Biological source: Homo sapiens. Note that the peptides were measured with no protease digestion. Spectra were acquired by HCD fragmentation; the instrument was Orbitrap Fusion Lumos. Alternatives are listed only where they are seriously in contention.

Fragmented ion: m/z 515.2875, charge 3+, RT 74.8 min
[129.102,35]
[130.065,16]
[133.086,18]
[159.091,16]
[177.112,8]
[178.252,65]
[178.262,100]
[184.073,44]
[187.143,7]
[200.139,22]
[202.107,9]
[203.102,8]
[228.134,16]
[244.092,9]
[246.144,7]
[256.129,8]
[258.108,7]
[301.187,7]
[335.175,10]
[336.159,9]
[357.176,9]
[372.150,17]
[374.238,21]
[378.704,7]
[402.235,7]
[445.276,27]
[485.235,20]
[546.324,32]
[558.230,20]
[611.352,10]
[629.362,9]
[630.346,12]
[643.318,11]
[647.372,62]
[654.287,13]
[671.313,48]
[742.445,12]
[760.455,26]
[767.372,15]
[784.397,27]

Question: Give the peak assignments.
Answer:
  246.144 y2
  374.238 y3
  445.276 y4
  546.324 y5
  647.372 y6
  760.455 y7
  228.134 b2
  357.176 b3
  485.235 b4
  671.313 b5
  784.397 b6
  629.362 y6-H2O
  630.346 y6-NH3
  742.445 y7-H2O
  654.287 b5-NH3
  767.372 b6-NH3
  200.139 a2
  643.318 a5
  203.102 int. TT
  244.092 int. NE
  258.108 int. EQ
  301.187 int. TAK
  372.150 int. NEQ
  402.235 int. TTAK
  558.230 int. NEQW
  159.091 imm(W)

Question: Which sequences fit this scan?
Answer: INEQWLLTTAKNL
Confidence: high